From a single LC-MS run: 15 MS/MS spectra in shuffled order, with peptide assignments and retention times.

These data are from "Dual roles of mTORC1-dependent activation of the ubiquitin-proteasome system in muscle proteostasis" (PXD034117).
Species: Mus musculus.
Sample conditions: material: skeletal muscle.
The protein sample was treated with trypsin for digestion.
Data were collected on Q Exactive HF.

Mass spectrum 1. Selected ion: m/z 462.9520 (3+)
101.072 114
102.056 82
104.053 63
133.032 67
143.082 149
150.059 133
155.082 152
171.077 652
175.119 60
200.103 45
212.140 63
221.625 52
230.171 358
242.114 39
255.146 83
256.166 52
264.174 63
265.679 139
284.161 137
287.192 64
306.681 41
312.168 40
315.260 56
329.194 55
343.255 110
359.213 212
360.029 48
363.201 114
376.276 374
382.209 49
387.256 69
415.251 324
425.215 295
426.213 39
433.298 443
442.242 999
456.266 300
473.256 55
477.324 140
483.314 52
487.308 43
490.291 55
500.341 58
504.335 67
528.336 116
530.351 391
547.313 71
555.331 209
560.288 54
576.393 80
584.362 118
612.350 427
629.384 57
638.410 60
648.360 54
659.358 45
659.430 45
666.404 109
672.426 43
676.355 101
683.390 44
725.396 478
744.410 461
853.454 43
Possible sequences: {"(+229.16)-GQLTDIPGK(+229.16)": "99%"}
Peak labels: 744.410 b5, 433.298 y2, 530.351 y3, 376.276 y1, 230.171 tag ion, 415.251 b2, 265.679 y3^2, 528.336 b3, 101.072 imm Q, 387.256 a2, 287.192 b1, 500.341 a3, 629.384 b4
RT (min): 48.2

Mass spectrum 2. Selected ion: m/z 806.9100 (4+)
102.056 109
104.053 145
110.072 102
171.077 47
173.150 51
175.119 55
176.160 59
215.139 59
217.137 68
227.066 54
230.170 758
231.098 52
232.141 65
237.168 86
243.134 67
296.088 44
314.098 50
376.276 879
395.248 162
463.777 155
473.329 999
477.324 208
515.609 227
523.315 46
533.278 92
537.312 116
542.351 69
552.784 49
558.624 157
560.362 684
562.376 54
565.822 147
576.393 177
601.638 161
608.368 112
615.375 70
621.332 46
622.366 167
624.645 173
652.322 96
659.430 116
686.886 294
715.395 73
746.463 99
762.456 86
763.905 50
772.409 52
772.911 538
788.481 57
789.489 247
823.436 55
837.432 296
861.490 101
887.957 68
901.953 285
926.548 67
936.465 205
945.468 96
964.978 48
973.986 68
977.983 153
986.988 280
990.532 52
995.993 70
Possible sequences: {"(+229.16)-SK(+229.16)DHFGLEGDEESTMLEDSVSPK(+229.16)": "90%"}
Peak labels: 473.329 y2, 376.276 y1, 230.170 tag ion, 560.362 y3, 772.911 b10^2, 837.432 b11^2, 686.886 b8^2, 901.953 b12^2, 986.988 b14-H2O^2, 789.489 b3, 515.609 b10^3, 936.465 b13-H2O^2, 622.366 b7^2, 395.248 b3^2, 601.638 b12^3, 558.624 b11^3, 463.777 b4^2, 565.822 b6^2, 104.053 imm M, 537.312 b5^2, 659.430 y4, 102.056 imm E, 110.072 imm H, 861.490 y6, 746.463 y5, 945.468 b13^2, 237.168 y2^2, 715.395 b9^2, 995.993 b14^2, 542.351 y3-H2O, 243.134 int(LE), 926.548 b4, 215.139 int(LE-CO), 990.532 y7, 763.905 b10-H2O^2
RT (min): 55.5

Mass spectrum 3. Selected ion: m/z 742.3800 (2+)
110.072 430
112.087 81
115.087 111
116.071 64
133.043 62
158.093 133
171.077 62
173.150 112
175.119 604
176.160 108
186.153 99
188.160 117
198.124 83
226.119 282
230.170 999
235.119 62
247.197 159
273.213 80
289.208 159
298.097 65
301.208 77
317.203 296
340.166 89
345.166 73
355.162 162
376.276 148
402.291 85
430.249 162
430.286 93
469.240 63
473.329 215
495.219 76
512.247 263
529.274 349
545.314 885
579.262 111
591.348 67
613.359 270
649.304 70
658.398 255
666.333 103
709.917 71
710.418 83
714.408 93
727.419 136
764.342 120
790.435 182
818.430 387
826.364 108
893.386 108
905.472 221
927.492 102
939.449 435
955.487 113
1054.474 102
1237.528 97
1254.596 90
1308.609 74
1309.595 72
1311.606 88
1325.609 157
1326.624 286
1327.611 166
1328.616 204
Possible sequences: {"(+229.16)-SLDIC(+57.02)HPQER": "99%"}
Peak labels: 230.170 tag ion, 545.314 b3, 175.119 y1, 939.449 y7, 110.072 imm H, 818.430 b5, 529.274 y4, 317.203 b1, 226.119 int(PQ), 512.247 y4-NH3, 658.398 b4, 790.435 a5, 355.162 int(PQE), 289.208 a1, 158.093 y1-NH3, 955.487 b6, 826.364 y6, 666.333 y5, 927.492 a6, 1054.474 y8, 430.286 b2, 402.291 a2, 198.124 int(PQ-CO), 112.087 imm R-NH3, 649.304 y5-NH3, 298.097 int(C(+57.02)H), 469.240 b6-H2O^2, 133.043 imm C(cam), 235.119 int(HP)
RT (min): 27.8

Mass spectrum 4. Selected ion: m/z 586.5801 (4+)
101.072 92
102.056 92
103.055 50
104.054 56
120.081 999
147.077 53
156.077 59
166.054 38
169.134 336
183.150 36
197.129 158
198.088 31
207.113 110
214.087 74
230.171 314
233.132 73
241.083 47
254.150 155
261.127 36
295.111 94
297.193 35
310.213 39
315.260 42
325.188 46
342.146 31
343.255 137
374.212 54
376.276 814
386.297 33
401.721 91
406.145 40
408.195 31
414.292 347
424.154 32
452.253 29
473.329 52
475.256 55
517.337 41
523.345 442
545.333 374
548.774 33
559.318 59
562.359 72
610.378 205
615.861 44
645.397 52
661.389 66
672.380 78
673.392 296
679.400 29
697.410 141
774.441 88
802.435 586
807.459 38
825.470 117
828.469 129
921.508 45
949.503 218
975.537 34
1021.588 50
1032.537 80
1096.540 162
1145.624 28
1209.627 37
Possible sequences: {"(+229.16)-LAMQEFM(+15.99)ILPVGASSFK(+229.16)": "99%"}
Peak labels: 120.081 imm F, 376.276 y1, 802.435 b5, 523.345 y2, 545.333 b3, 414.292 b2, 169.134 int(PV-CO), 230.171 tag ion, 673.392 b4, 949.503 b6, 610.378 y3, 1096.540 b7, 197.129 int(PV), 254.150 int(PVG), 697.410 y4, 343.255 b1, 825.470 y6, 295.111 int(FM(+15.99)), 101.072 imm Q, 102.056 imm E, 774.441 a5, 1032.537 b7-CH4SO, 233.132 int(M(+15.99)I-CO), 104.054 imm M, 374.212 int(M(+15.99)IL), 645.397 a4, 1021.588 y8, 325.188 int(PVGA), 921.508 a6, 315.260 a1, 517.337 a3, 406.145 int(EFM(+15.99)-H2O), 310.213 int(LPV), 807.459 y6-H2O, 1209.627 b8, 261.127 int(M(+15.99)I), 386.297 a2, 424.154 int(EFM(+15.99)), 408.195 int(FM(+15.99)I), 679.400 y4-H2O, 1145.624 b8-CH4SO
RT (min): 89.9

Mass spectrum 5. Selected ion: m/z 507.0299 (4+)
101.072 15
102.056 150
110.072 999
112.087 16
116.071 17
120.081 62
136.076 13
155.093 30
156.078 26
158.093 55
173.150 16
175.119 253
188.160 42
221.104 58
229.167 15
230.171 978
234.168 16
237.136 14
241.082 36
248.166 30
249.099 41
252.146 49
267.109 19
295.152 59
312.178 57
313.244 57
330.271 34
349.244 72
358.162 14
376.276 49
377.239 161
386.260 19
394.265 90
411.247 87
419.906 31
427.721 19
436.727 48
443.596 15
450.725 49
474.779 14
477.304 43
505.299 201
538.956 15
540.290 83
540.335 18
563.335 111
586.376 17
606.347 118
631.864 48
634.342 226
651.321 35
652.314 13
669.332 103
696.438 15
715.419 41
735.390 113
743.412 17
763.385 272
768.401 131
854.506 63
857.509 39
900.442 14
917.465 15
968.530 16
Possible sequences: {"(+229.16)-FQEEHK(+229.16)VEEVHR": "99%"}
Peak labels: 110.072 imm H, 230.171 tag ion, 763.385 b4, 175.119 y1, 634.342 b3, 505.299 b2, 377.239 b1, 102.056 imm E, 768.401 y6, 606.347 a3, 735.390 a4, 563.335 y7^2, 669.332 y5, 411.247 y3, 540.290 y4, 349.244 a1, 120.081 imm F, 295.152 y2-NH3, 312.178 y2, 158.093 y1-NH3, 450.725 b5^2, 631.864 y8^2, 477.304 a2, 249.099 int(EH-H2O), 715.419 int(K(+229.16)VEE), 651.321 y5-H2O, 419.906 b6^3, 267.109 int(EH), 586.376 int(K(+229.16)VE), 743.412 b8^2, 112.087 imm R-NH3, 101.072 imm Q, 538.956 b9^3, 237.136 int(VH), 358.162 int(VEE), 900.442 b5
RT (min): 25.2

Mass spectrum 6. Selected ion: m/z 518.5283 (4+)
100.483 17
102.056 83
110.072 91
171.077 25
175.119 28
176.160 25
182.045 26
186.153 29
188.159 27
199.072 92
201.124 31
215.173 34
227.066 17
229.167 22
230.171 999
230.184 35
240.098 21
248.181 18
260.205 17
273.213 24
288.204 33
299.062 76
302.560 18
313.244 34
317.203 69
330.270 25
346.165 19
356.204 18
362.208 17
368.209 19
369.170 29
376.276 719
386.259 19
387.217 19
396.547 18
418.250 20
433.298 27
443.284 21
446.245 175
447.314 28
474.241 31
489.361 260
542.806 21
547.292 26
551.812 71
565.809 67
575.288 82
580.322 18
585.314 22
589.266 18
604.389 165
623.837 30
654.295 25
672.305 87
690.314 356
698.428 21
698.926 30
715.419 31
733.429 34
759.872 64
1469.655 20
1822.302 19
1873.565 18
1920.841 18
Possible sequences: {"(+229.16)-SEEDM(+15.99)K(+229.16)GSEDLK(+229.16)": "99%"}
Peak labels: 230.171 tag ion, 376.276 y1, 690.314 b4, 489.361 y2, 446.245 b2, 604.389 y3, 672.305 b4-H2O, 102.056 imm E, 575.288 b3, 317.203 b1, 733.429 y4, 715.419 y4-H2O, 547.292 a3, 418.250 a2
RT (min): 30.3

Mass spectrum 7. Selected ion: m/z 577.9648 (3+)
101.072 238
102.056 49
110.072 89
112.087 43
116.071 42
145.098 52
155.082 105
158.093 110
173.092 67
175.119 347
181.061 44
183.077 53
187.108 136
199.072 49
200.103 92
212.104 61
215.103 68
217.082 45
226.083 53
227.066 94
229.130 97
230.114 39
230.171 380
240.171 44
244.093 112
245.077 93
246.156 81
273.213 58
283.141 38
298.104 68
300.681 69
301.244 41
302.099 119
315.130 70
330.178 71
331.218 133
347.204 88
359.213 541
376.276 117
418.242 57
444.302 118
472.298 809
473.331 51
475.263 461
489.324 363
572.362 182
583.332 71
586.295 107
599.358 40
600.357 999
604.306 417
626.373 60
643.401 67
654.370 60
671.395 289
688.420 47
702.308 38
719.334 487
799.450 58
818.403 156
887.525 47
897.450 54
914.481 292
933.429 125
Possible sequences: {"(+229.16)-ELQAQDVDEGATAR": "99%"}
Peak labels: 600.357 b3, 472.298 b2, 359.213 b1, 719.334 y7, 475.263 y5, 604.306 y6, 230.171 tag ion, 175.119 y1, 914.481 b6, 671.395 b4, 101.072 imm Q, 572.362 a3, 818.403 y8, 187.108 int(DV-CO), 331.218 a1, 933.429 y9, 302.099 int(DEG), 444.302 a2, 244.093 int(QD), 158.093 y1-NH3, 586.295 y6-H2O, 155.082 int(AT-H2O), 229.130 y2-NH3, 227.066 int(DE-H2O), 245.077 int(DE), 200.103 int(QA), 347.204 y3, 246.156 y2, 583.332 b3-NH3, 330.178 y3-NH3, 315.130 int(AQD), 215.103 int(DV), 643.401 a4, 173.092 int(AT), 212.104 int(GAT-H2O), 654.370 b4-NH3, 799.450 b5, 418.242 y4, 897.450 b6-NH3, 145.098 int(AT-CO), 102.056 imm E, 217.082 int(DE-CO), 112.087 imm R-NH3, 230.114 int(GAT), 702.308 y7-NH3
RT (min): 30.5

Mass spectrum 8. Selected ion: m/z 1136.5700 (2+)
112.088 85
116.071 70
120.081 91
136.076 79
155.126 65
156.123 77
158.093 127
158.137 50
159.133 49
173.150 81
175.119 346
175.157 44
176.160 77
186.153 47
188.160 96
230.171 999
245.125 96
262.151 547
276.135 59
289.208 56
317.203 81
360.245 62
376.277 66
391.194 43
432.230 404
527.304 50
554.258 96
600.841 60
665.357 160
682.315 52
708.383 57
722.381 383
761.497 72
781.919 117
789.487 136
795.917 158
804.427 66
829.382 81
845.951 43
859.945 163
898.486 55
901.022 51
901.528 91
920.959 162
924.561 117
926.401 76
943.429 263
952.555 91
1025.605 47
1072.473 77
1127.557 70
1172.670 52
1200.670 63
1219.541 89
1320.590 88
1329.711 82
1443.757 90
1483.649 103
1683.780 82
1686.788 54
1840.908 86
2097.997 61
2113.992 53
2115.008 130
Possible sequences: {"(+229.16)-SDK(+229.16)YTFENFQYESR": "99%"}
Peak labels: 230.171 tag ion, 262.151 y2, 432.230 b2, 722.381 b8^2, 175.119 y1, 943.429 y7, 859.945 b10^2, 920.959 y12^2, 665.357 b7^2, 795.917 b9^2, 789.487 b3, 158.093 y1-NH3, 924.561 a4, 1483.649 y11, 245.125 y2-NH3, 554.258 y4, 952.555 b4, 120.081 imm F, 1443.757 b8, 1219.541 y9, 1320.590 y10, 1840.908 y12, 112.088 imm R-NH3, 1329.711 b7, 317.203 b1, 829.382 y6, 136.076 imm Y, 1072.473 y8, 926.401 y7-NH3, 761.497 a3, 1127.557 precursor-H2O^2, 1200.670 b6, 276.135 int(FQ), 289.208 a1, 1172.670 a6, 682.315 y5, 391.194 y3
RT (min): 51.8

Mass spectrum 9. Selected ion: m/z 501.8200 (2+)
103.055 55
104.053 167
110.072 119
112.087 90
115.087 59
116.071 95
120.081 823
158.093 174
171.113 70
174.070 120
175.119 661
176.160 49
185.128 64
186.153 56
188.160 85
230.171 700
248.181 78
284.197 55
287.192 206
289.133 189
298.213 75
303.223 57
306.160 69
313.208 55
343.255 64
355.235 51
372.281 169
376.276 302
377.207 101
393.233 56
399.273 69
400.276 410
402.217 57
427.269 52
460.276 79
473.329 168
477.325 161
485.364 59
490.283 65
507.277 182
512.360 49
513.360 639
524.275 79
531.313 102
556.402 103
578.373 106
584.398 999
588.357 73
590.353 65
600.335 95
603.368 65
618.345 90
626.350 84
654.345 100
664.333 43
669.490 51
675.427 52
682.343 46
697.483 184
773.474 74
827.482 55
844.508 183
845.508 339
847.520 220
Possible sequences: {"(+229.16)-GILAIMR": "99%"}
Peak labels: 584.398 b4, 230.171 tag ion, 175.119 y1, 513.360 b3, 400.276 b2, 287.192 b1, 289.133 y2-NH3, 697.483 b5, 158.093 y1-NH3, 372.281 a2, 104.053 imm M, 556.402 a4, 112.087 imm R-NH3, 298.213 int(ILA), 306.160 y2, 490.283 y4, 603.368 y5, 185.128 int(LA), 485.364 a3, 402.217 y3-NH3, 669.490 a5
RT (min): 58.6

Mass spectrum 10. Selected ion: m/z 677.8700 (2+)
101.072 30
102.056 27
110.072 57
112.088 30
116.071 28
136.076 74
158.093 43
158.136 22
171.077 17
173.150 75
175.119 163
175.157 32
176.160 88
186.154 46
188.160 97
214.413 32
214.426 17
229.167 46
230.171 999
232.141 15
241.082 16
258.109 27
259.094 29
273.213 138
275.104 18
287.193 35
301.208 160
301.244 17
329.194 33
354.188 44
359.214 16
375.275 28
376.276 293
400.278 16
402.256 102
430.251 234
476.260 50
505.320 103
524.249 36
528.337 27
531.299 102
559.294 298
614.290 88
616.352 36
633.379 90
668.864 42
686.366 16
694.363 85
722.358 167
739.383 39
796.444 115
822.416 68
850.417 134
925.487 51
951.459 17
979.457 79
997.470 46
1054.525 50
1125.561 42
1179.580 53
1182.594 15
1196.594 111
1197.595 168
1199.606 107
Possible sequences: {"(+229.16)-AEEYQEK(+229.16)": "99%"}
Peak labels: 230.171 tag ion, 559.294 b3, 376.276 y1, 430.251 b2, 722.358 b4, 301.208 b1, 273.213 a1, 850.417 b5, 796.444 y4, 505.320 y2, 531.299 a3, 402.256 a2, 633.379 y3, 694.363 a4, 979.457 b6, 136.076 imm Y, 925.487 y5, 1054.525 y6, 668.864 precursor-H2O^2, 616.352 y3-NH3, 101.072 imm Q, 259.094 int(EE), 258.109 int(QE), 102.056 imm E, 951.459 a6, 241.082 int(EE-H2O)
RT (min): 26.6

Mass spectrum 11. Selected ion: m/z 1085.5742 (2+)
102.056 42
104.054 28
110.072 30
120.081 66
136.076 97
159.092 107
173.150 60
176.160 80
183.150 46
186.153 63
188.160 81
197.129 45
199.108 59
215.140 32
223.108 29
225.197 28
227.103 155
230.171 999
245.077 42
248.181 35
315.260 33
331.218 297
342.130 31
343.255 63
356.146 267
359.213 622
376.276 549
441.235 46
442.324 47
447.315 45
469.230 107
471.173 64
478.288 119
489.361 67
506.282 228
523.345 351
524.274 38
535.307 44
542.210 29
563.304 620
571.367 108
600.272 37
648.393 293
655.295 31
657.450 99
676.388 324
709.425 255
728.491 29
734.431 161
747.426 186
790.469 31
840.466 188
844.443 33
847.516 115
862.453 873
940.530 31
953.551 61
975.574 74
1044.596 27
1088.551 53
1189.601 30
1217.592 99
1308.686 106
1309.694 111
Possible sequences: {"(+229.16)-EFGIADPEEIMWFK(+229.16)": "99%"}
Peak labels: 230.171 tag ion, 862.453 b6, 359.213 b1, 563.304 b3, 376.276 y1, 523.345 y2, 676.388 b4, 331.218 a1, 648.393 a4, 356.146 int(PEE), 709.425 y3, 506.282 b2, 840.466 y4, 747.426 b5, 227.103 int(PE), 478.288 a2, 1309.694 y8 13C, 469.230 int(PEEI), 159.092 imm W, 1308.686 y8, 1217.592 b9, 120.081 imm F, 471.173 int(DPEE), 953.551 y5, 199.108 int(PE-CO), 1088.551 b8, 535.307 a3, 102.056 imm E, 600.272 int(PEEIM), 844.443 b6-H2O, 342.130 int(DPE), 1189.601 a9, 104.054 imm M
RT (min): 92.4

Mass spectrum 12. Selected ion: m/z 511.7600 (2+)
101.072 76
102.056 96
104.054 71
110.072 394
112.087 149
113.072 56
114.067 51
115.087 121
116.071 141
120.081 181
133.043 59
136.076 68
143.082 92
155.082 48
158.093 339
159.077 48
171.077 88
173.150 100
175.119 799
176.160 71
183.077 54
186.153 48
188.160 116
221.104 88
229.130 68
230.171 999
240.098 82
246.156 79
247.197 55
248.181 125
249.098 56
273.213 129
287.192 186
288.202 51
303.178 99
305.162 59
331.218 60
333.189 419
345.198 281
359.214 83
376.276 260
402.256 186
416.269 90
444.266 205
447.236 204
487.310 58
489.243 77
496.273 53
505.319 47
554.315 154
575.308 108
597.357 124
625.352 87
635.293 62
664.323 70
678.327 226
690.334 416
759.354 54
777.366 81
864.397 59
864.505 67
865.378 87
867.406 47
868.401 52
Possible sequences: {"(+229.16)-DVMDSAR": "90%"}
Peak labels: 230.171 tag ion, 175.119 y1, 333.189 y3, 690.334 b4, 158.093 y1-NH3, 345.198 b1, 678.327 y6, 444.266 b2, 112.087 imm R-NH3, 575.308 b3, 416.269 a2, 777.366 b5, 246.156 y2, 104.054 imm M, 229.130 y2-NH3, 759.354 b5-H2O
RT (min): 26.0

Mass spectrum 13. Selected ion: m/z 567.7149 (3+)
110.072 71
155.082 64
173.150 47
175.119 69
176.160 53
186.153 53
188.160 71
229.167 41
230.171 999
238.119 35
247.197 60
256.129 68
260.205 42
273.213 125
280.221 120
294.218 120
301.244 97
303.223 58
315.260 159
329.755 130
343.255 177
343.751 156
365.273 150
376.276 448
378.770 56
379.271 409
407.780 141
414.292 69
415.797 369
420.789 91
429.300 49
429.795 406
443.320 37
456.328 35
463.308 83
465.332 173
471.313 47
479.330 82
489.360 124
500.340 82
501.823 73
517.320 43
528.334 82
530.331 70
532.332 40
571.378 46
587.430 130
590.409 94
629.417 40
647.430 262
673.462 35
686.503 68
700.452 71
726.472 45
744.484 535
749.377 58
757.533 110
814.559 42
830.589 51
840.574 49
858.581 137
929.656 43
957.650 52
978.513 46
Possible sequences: {"(+229.16)-K(+229.16)VATVPGTLK(+229.16)": "99%"}
Peak labels: 230.171 tag ion, 744.484 y5, 376.276 y1, 379.271 b3^2, 429.795 b4^2, 647.430 y4, 343.751 b2^2, 858.581 b4, 587.430 b1, 489.360 y2, 294.218 b1^2, 757.533 b3, 590.409 y3, 420.789 b4-H2O^2, 479.330 b5^2, 256.129 int(PGT), 686.503 b2, 155.082 int(PG), 957.650 b5, 830.589 a4, 840.574 b4-H2O, 726.472 y5-H2O, 929.656 a5, 629.417 y4-H2O, 238.119 int(PGT-H2O)
RT (min): 38.0

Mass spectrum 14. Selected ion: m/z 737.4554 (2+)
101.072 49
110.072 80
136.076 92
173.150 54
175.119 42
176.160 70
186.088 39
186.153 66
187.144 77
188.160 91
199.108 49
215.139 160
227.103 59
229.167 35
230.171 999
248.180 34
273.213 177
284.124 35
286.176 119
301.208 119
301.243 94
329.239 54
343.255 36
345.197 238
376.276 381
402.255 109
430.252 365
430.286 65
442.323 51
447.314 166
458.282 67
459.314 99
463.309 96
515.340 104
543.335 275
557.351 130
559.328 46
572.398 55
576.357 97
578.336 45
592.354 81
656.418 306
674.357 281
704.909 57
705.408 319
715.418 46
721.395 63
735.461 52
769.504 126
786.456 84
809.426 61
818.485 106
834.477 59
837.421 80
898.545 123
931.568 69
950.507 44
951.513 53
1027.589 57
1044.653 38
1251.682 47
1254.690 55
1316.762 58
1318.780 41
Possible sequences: {"(+229.16)-AELLLEEAK(+229.16)": "99%"}
Peak labels: 230.171 tag ion, 376.276 y1, 430.252 b2, 656.418 b4, 543.335 b3, 273.213 a1, 447.314 y2, 769.504 b5, 898.545 b6, 301.208 b1, 402.255 a2, 818.485 y5, 515.340 a3, 576.357 y3, 931.568 y6, 430.286 y2-NH3, 1027.589 b7, 559.328 y3-NH3, 1044.653 y7
RT (min): 68.3

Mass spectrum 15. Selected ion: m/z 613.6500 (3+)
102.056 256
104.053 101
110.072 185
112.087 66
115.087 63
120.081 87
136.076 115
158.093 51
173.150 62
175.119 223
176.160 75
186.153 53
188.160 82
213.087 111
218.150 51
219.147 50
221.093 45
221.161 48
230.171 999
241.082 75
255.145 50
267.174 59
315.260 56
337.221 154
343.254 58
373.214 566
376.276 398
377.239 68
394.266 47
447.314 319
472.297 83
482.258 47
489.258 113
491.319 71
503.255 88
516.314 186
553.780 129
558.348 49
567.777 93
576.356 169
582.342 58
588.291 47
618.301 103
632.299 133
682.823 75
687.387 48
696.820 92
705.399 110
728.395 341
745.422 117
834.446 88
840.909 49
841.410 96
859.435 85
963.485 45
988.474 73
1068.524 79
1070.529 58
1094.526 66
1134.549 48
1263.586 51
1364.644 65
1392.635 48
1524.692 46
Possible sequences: {"(+229.16)-FRPDMEEEEAK(+229.16)": "99%"}
Peak labels: 230.171 tag ion, 373.214 b4^2, 376.276 y1, 728.395 b4-NH3, 447.314 y2, 102.056 imm E, 516.314 b2-NH3, 576.356 y3, 632.299 b8^2, 745.422 b4, 213.087 int(PD), 705.399 y4, 104.053 imm M, 567.777 b7^2, 696.820 b9^2, 834.446 y5, 503.255 b6^2, 120.081 imm F, 859.435 b5-NH3, 988.474 b6-NH3, 377.239 b1, 1094.526 y7, 112.087 imm R-NH3, 1364.644 a9, 267.174 b2^2, 1263.586 b8, 558.348 y3-H2O, 1392.635 b9, 687.387 y4-H2O, 1134.549 b7, 963.485 y6
RT (min): 36.5